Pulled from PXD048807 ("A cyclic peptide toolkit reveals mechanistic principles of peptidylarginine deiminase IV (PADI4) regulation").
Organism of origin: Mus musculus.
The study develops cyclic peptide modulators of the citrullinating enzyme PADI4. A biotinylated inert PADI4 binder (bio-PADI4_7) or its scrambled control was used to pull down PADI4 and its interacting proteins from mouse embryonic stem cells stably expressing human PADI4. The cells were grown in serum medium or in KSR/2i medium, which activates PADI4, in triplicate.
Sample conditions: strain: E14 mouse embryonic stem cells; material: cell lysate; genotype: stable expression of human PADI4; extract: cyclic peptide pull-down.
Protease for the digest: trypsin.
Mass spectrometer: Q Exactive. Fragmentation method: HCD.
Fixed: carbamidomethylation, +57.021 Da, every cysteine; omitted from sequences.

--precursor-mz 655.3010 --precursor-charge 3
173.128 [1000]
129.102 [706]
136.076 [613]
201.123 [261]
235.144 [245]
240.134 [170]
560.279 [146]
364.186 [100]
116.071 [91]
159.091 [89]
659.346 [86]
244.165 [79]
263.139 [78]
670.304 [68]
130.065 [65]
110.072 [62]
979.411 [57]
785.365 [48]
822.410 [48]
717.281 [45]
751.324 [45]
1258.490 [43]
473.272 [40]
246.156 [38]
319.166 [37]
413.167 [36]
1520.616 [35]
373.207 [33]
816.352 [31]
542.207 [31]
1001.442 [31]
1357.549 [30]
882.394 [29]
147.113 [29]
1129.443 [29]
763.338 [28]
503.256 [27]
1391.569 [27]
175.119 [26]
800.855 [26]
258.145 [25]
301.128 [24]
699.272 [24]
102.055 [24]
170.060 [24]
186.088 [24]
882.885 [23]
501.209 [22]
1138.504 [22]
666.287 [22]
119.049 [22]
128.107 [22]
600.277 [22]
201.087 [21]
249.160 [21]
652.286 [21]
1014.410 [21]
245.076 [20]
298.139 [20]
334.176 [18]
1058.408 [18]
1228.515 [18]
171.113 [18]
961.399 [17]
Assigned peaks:
116.071,y(1)
244.165,y(2)
373.207,y(3)
785.365,y(7)
1001.442,y(9)
1138.504,y(10)
751.324,y(13)^2
800.855,y(14)^2
882.394,y(15)^2
201.123,b(2)
364.186,b(3)
670.304,y(6)-H2O
173.128,a(2)
171.113,internal VA
201.087,internal AE
235.144,internal YV-CO
240.134,internal EK-H2O
245.076,internal ED
258.145,internal EK
263.139,internal YV
298.139,internal EPA
301.128,internal YH
334.176,internal YVA
413.167,internal PAED
501.209,internal AEYH
542.207,internal PAEDE
102.055,imm. E
110.072,imm. H
136.076,imm. Y
Peptide candidates:
#1 SLYVAEYHSEPAEDEKP (0.99)
Elemental formula: C87H126N20O32
Monoisotopic mass: 1962.8847 Da
Precursor error: -1.8 ppm
Matched intensity: 62%
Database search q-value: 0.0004
From protein: Probable ATP-dependent RNA helicase DDX6 (Ddx6, P54823)
Observed mass: 1962.881 Da